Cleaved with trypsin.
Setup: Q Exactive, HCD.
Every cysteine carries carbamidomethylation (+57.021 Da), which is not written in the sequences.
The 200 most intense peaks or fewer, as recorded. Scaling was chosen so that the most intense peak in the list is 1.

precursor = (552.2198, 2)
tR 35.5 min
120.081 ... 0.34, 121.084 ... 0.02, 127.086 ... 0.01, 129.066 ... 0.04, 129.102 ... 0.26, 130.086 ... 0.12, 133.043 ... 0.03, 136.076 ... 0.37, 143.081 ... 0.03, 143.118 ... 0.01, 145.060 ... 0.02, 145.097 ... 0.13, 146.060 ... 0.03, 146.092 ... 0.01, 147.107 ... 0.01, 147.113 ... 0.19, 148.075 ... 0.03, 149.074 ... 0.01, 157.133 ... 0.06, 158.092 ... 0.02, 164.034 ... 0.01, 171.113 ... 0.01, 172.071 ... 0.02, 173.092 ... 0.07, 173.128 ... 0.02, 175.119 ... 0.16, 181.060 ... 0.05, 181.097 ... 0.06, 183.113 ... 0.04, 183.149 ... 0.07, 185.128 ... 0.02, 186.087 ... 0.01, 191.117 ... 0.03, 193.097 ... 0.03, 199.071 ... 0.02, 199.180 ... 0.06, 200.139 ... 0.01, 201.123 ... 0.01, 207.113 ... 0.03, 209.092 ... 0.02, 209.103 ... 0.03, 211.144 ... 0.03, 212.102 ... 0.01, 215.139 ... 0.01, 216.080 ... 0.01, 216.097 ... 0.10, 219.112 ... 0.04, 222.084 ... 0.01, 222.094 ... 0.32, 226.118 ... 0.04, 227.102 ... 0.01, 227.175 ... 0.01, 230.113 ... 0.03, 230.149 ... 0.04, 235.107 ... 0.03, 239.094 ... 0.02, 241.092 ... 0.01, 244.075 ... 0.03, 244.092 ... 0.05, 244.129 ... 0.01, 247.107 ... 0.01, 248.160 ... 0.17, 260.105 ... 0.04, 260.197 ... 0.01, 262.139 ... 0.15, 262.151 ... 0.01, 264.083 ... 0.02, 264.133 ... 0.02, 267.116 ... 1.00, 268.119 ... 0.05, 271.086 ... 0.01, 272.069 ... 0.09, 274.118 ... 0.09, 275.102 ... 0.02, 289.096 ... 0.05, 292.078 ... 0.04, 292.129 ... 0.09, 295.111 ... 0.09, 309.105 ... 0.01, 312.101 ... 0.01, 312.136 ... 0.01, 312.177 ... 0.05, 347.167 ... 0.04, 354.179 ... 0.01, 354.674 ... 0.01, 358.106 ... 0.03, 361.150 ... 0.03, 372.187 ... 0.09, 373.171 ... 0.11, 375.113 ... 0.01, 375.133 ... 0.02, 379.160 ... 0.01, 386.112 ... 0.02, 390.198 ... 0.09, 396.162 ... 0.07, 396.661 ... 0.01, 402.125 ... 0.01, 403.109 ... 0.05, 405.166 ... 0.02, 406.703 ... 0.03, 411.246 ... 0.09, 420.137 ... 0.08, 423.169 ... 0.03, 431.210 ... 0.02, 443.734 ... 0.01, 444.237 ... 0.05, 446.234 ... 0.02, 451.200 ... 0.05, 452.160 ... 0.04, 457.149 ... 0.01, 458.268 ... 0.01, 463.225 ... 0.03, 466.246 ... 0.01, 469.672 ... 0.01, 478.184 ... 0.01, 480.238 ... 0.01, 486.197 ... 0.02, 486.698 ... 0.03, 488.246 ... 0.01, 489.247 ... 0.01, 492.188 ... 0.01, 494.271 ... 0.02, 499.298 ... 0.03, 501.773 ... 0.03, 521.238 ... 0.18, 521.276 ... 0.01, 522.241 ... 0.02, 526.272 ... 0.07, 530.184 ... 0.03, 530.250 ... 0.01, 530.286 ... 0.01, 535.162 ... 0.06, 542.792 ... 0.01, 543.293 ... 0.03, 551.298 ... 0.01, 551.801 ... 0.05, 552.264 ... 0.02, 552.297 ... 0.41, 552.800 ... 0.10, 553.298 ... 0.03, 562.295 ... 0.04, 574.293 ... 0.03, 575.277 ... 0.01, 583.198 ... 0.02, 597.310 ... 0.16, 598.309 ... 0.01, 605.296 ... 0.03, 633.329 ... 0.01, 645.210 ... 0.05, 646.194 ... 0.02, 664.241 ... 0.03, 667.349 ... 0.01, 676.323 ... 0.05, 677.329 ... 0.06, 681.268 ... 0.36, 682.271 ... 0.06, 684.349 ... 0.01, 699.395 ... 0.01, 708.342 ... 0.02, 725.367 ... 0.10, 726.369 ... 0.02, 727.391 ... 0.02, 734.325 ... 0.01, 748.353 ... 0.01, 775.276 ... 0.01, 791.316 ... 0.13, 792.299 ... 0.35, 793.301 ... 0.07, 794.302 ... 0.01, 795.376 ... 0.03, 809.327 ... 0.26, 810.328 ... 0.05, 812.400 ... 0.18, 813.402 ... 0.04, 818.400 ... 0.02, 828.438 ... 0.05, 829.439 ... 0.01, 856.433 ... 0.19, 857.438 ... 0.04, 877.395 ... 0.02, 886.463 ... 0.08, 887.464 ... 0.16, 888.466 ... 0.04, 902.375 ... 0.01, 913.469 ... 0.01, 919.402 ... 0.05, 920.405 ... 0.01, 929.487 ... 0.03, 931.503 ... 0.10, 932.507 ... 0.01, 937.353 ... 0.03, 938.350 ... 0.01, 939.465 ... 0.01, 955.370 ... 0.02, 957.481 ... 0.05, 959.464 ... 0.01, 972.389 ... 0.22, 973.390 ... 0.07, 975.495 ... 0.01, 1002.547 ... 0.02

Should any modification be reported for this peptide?
Negative.

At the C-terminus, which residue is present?
Lysine, K.

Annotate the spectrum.
y1-H2O = 129.102, y1-NH3 = 130.086, C(cam) immonium = 133.043, Y immonium = 136.076, y1 = 147.113, int QD-CO = 216.097, int QD = 244.092, y2-H2O = 244.129, int MQ = 260.105, y2 = 262.139, int CM-CO = 264.083, int YQ-CO = 264.133, a2 = 267.116, a2 isotope = 268.119, int QC = 289.096, int CM = 292.078, int YQ = 292.129, b2 = 295.111, y3-H2O = 372.187, y3-NH3 = 373.171, int MQD = 375.133, y3 = 390.198, y6-H2O 2+ = 396.162, y6-H2O 2+ isotope = 396.661, y6 2+ = 405.166, int QCM = 420.137, b3 = 423.169, int YQC = 452.160, y7-NH3 2+ = 478.184, y7 2+ = 486.698, y4 = 521.238, y4 isotope = 522.241, int CMQD = 535.162, b4 = 583.198, y5-NH3 = 664.241, y5 = 681.268, y5 isotope = 682.271, y6-H2O = 791.316, y6-NH3 = 792.299, y6-NH3 isotope = 793.301, y6-NH3 2nd isotope = 794.302, y6 = 809.327, y6 isotope = 810.328, y7-NH3 = 955.370, y7 = 972.389, y7 isotope = 973.390

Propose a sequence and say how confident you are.
MYQCMQDK
Estimated confidence: very high, 99%